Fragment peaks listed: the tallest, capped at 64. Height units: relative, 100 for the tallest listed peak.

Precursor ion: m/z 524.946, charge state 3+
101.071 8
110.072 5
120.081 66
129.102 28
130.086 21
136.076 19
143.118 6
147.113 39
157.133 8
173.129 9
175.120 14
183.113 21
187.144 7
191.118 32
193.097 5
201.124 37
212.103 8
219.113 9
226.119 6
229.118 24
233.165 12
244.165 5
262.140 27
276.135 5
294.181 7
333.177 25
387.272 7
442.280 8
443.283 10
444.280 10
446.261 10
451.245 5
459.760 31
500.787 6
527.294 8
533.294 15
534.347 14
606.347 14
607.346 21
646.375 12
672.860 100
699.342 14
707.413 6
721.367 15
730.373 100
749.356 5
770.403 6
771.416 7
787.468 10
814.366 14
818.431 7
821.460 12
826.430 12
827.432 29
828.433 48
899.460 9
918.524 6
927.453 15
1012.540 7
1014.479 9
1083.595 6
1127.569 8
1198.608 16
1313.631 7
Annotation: {"147.113": "y(1) +K", "262.140": "y(2) +D", "333.177": "y(3) +A", "446.261": "y(4) +L", "533.294": "y(5) +S", "646.375": "y(6) +L", "818.431": "y(8) +GD", "672.860": "y(13) 2+", "730.373": "y(14) 2+ +D", "229.118": "b(2) +LD", "927.453": "b(9)", "1127.569": "b(11) +LS", "129.102": "y(1)-H2O", "130.086": "y(1)-NH3", "721.367": "y(14)-H2O 2+", "201.124": "a(2)", "899.460": "a(9)"}
Shortlist:
1. LDGARLEGDLSLADK	uncertain, 55%
2. LDAGRLEGDLSLADK	uncertain, 45%
More than one peptide fits the precursor and some of the fragments.
Neutral mass: 1571.816 Da

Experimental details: This sample is of Homo sapiens origin. The sample: material: cell line; strain: OVISE. Proteins were digested with trypsin. Fragmented using HCD.